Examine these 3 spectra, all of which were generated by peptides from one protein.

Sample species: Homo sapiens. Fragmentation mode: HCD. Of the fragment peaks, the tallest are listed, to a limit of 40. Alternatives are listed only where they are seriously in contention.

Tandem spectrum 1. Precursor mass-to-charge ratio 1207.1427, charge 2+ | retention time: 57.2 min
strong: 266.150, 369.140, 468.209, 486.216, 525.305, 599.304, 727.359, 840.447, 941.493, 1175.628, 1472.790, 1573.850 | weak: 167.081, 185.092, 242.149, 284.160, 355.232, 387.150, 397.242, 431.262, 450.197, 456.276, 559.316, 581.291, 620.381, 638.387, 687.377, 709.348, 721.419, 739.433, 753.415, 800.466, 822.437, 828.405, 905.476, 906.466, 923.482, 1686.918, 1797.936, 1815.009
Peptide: SDPSVLQLTPSLPMFLQQAAAAK [0.99]
Fragment annotation:
431.262: y5
559.316: y6
687.377: y7
800.466: y8
1175.628: y11
1472.790: y14
1573.850: y15
1686.918: y16
1815.009: y17
387.150: b4
486.216: b5
599.304: b6
727.359: b7
840.447: b8
941.493: b9
1797.936: y17-NH3
369.140: b4-H2O
468.209: b5-H2O
581.291: b6-H2O
709.348: b7-H2O
822.437: b8-H2O
923.482: b9-H2O
167.081: internal-PS-H2O
185.092: internal-PS
242.149: internal-LQ
266.150: internal-PSV-H2O
284.160: internal-PSV
355.232: internal-LQL
397.242: internal-PSVL
525.305: internal-PSVLQ
638.387: internal-PSVLQL

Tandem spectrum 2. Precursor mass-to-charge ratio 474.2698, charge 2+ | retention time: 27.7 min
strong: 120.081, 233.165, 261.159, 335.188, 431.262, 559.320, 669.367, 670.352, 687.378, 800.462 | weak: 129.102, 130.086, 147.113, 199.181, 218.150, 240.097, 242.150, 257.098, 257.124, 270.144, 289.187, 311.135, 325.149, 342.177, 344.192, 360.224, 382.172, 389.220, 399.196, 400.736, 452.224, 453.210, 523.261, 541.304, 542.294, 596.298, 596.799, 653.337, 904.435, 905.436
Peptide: FLQQAAAAK [0.99]
Fragment annotation:
147.113: y1
218.150: y2
289.187: y3
360.224: y4
431.262: y5
559.320: y6
687.378: y7
344.192: y7^2
800.462: y8
400.736: y8^2
261.159: b2
389.220: b3
129.102: y1-H2O
130.086: y1-NH3
542.294: y6-NH3
670.352: y7-NH3
233.165: a2
242.150: internal-LQ
257.124: internal-QQ
342.177: internal-QAAA
399.196: internal-QQAA
120.081: immonium F

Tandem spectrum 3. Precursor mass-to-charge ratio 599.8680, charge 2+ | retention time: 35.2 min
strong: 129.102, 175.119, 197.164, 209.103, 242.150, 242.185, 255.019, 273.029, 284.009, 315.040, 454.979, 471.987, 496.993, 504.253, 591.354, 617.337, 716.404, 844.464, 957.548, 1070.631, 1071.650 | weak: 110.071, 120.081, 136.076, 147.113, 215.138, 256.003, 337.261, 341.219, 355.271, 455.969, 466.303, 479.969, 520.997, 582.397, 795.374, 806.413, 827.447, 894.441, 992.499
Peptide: KLLQVIANSGR [0.99]
Fragment annotation:
175.119: y1
504.253: y5
617.337: y6
716.404: y7
844.464: y8
957.548: y9
1070.631: y10
242.185: b2
355.271: b3
582.397: b5
337.261: b3-H2O
466.303: b4-NH3
591.354: p-NH3^2
242.150: internal-LQ
341.219: internal-LQV

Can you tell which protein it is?
Armadillo-like helical domain containing protein 1 (ARMH1, Q6PIY5).

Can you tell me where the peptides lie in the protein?
KLLQVIANSGR (127-137), SDPSVLQLTPSLPMFLQQAAAAK (282-304), FLQQAAAAK (296-304).

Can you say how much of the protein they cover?
Covered: 34 of 440 residues = 8%.